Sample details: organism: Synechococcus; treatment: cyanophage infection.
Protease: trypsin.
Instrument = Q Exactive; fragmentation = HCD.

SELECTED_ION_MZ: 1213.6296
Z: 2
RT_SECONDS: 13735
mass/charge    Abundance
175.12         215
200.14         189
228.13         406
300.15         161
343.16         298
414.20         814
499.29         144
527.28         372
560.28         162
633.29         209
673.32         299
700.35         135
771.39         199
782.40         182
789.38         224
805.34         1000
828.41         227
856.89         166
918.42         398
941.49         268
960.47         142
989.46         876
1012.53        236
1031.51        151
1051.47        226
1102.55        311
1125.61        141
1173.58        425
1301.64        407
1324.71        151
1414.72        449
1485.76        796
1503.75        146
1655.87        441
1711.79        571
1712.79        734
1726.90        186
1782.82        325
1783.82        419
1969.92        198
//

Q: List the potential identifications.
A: LSELEQAGIALQAIAIGDQSGADR
Posterior probability: 99%

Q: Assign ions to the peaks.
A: y1 (175.12) | int IGDQ (414.20) | y6 (633.29) | b6 (700.35) | b7 (771.39) | y8 (805.34) | b8 (828.41) | y9 (918.42) | b9 (941.49) | y10 (989.46) | b10 (1012.53) | y11 (1102.55) | b11 (1125.61) | y12 (1173.58) | y13 (1301.64) | b13 (1324.71) | y14 (1414.72) | y15 (1485.76) | y17 (1655.87) | y18 (1726.90)

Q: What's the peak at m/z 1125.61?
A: mz=1125.61; ion=b11; description=the first 11 residues (LSELEQAGIAL), charge 1+